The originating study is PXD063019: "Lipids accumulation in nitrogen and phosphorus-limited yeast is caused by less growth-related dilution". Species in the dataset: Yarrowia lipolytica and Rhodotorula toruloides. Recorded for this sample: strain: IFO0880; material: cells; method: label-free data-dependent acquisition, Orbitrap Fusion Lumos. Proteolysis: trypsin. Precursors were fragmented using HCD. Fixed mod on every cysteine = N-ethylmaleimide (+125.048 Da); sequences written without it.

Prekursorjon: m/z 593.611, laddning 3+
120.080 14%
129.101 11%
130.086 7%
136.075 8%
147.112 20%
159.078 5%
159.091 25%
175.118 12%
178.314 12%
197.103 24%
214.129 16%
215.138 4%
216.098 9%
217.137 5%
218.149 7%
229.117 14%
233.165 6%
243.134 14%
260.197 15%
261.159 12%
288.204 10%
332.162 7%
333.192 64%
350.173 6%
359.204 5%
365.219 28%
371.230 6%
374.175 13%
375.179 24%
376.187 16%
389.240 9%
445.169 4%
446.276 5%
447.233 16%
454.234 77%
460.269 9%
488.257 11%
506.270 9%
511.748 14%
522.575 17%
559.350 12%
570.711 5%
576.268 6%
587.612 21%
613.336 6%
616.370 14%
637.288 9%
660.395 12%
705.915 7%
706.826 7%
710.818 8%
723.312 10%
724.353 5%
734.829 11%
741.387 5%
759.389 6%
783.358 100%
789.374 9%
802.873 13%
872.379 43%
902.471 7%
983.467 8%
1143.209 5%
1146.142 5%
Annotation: y1 = 175.118, y3 = 359.204, y4 = 506.270, y7^2 = 454.234, y8^2 = 511.748, y9^2 = 576.268, y11^2 = 734.829, y12^2 = 783.358, y12^3 = 522.575, b2 = 214.129, b7 = 872.379, b10^2 = 637.288, b11^2 = 710.818, b13^2 = 802.873, y4-H2O = 488.257, y6-NH3 = 759.389, b2-NH3 = 197.103, precursor-H2O^3 = 587.612, int FPS = 332.162, immonium F = 120.080, immonium W = 159.091
Top candidate: GRPWMEDMNRFPSR (99%)
Formula: C76H115N25O21S2 | Calculated mass: 1777.8141 Da | Intensity explained: 48% | Bond coverage: 8 of 13 | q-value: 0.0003 | Observed mass: 1777.811 Da